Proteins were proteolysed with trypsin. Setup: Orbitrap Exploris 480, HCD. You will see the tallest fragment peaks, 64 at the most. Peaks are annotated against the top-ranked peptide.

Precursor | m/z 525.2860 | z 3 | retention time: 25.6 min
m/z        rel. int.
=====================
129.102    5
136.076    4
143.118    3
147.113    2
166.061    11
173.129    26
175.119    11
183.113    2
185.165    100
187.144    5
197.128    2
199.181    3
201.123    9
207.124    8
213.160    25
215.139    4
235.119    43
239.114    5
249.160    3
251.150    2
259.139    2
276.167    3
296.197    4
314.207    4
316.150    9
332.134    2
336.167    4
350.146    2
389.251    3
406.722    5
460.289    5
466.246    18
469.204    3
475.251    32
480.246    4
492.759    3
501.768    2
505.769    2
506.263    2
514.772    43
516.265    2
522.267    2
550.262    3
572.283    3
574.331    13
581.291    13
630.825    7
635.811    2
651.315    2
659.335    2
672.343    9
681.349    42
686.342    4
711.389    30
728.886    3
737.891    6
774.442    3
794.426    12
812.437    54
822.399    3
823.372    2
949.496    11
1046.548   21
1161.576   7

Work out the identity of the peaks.
175.12 → y1
276.17 → y2
389.25 → y3
460.29 → y4
574.33 → y5
711.39 → y6
812.44 → y7
406.72 → y7²⁺
949.50 → y8
475.25 → y8²⁺
1046.55 → y9
1161.58 → y10
581.29 → y10²⁺
630.83 → y11²⁺
681.35 → y12²⁺
737.89 → y13²⁺
213.16 → b2
314.21 → b3
259.14 → y2-NH3
794.43 → y7-H2O
466.25 → y8-H2O²⁺
514.77 → y9-H2O²⁺
572.28 → y10-H2O²⁺
672.34 → y12-H2O²⁺
728.89 → y13-H2O²⁺
296.20 → b3-H2O
185.17 → a2
173.13 → internal TV-CO
183.11 → internal TV-H2O
187.14 → internal IT-CO
197.13 → internal IT-H2O
201.12 → internal TV
207.12 → internal PH-CO
215.14 → internal IT
235.12 → internal PH
239.11 → internal HT
316.15 → internal TVD
336.17 → internal PHT
350.15 → internal DPH

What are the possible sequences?
VITVDPHTHNALTR
Confidence in the match: 99%
Also possible: none close

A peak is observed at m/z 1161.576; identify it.
The annotation at m/z 1161.576 is y10, which stands for the last 10 residues (DPHTHNALTR), charge 1+.

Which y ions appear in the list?
y1, y2, y3, y4, y5, y6, y7, y8, y9, y10, y11, y12 and y13.